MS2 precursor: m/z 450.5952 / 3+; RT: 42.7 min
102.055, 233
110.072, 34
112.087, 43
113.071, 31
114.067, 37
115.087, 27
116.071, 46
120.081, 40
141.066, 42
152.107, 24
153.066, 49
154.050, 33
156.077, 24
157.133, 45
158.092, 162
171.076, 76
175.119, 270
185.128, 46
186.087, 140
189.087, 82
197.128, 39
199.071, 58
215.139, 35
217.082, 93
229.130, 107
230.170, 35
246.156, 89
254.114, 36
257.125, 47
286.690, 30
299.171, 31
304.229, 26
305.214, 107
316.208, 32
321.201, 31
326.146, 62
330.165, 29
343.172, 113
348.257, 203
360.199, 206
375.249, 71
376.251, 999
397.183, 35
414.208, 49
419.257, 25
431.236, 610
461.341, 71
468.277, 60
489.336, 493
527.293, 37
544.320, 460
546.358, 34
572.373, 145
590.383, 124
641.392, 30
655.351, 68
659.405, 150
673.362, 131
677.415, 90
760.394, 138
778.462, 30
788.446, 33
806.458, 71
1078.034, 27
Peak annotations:
175.119 → y1
246.156 → y2
360.199 → y3
431.236 → y4
544.320 → y5
673.362 → y6
760.394 → y7
376.251 → b1
489.336 → b2
590.383 → b3
677.415 → b4
806.458 → b5
158.092 → y1-NH3
229.130 → y2-NH3
343.172 → y3-NH3
414.208 → y4-NH3
527.293 → y5-NH3
655.351 → y6-H2O
572.373 → b3-H2O
659.405 → b4-H2O
788.446 → b5-H2O
348.257 → a1
461.341 → a2
778.462 → a5
157.133 → internal-LA-CO
171.076 → internal-TS-H2O
185.128 → internal-LA
186.087 → internal-AN
189.087 → internal-TS
197.128 → internal-LT-H2O
199.071 → internal-SE-H2O
215.139 → internal-LT
217.082 → internal-SE
257.125 → internal-ANA
299.171 → internal-LAN
330.165 → internal-SEL
102.055 → imm E
112.087 → imm R-NH3
305.214 → cleaved tag
Peptide call: (tmtpro)-ALTSELANAR
How sure: 0.99
Modified residues: a TMTpro tag on the N-terminus
Calculated mass: 1348.7635 Da
Explained intensity: 87%
Bond coverage: 9 of 9
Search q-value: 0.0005
Precursor neutral mass: 1348.764 Da

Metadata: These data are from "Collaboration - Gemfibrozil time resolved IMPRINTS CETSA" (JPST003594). Sample organism: Homo sapiens. Time-resolved IMPRINTS-CETSA (thermal shift proteomics) study of PC3 prostate cancer cells treated with 1 mM gemfibrozil, to find proteins whose thermal stability changes over time after treatment. DMSO control and four treatment times (30 min, 2 h, 6 h, 12 h) in three biological replicates were TMT16-multiplexed per heating temperature and fractionated before LC-MS. Sample conditions: strain: PC3; fraction: 8. Enzyme used for proteolysis: trypsin. Note that the data were acquired on Q Exactive with HCD fragmentation.